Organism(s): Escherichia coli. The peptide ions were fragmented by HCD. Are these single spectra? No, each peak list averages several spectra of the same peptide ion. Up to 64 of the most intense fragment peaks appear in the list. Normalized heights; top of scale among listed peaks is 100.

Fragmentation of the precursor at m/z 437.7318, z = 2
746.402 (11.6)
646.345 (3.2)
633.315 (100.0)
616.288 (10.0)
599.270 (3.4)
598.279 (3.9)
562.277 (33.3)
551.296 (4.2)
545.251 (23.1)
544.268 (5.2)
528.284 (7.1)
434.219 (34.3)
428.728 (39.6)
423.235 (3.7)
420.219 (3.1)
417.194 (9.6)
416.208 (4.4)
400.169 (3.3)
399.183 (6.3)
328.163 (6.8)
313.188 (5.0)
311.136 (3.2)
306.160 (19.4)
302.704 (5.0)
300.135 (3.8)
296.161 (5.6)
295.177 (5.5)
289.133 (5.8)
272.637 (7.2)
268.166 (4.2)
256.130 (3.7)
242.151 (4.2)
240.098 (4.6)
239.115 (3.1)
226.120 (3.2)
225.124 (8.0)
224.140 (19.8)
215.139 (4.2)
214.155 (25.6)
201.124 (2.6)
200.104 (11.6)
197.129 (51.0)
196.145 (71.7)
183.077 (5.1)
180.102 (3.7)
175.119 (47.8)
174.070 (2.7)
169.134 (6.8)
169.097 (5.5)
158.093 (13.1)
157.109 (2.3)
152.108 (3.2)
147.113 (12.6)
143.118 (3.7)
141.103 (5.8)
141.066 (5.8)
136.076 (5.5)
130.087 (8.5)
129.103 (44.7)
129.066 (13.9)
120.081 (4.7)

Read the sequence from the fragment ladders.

In neutral form, the 2+ precursor at m/z 437.7318 has a mass of 873.449 Da.

y series, C-terminal end first, starting from the mass of water plus a proton (19.018):
y1 175.119: +156.101 = R
y2 306.160: +131.041 = M
y3 434.219: +128.059 = Q
y4 562.277: +128.058 = Q
y5 633.315: +71.038 = A
y6 746.402: +113.087 = L/I
MH+ - last y ion: 128.05 = Q

b fragments, read from the N-terminus, starting with one proton (1.007):
b2 242.151: +241.144 = maybe L/I + Q; order not shown
b3 313.188: +71.037 = A

Match = QLAQQMR, mass (calc.) = 873.449 Da. Caveat: nothing in these steps tells L from I.

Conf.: 0.99
Annotated peaks:
157.109,y1-H2O
158.093,y1-NH3
175.119,y1
200.104,AQ internal
214.155,a2
224.140,b2-H2O
225.124,b2-NH3
242.151,b2
289.133,y2-NH3
295.177,b3-H2O
296.161,b3-NH3
306.160,y2
313.188,b3
328.163,AQQ internal
416.208,y3-H2O
417.194,y3-NH3
423.235,b4-H2O
428.728,precursor-H2O(2+)
434.219,y3
544.268,y4-H2O
545.251,y4-NH3
551.296,b5-H2O
562.277,y4
616.288,y5-NH3
633.315,y5
746.402,y6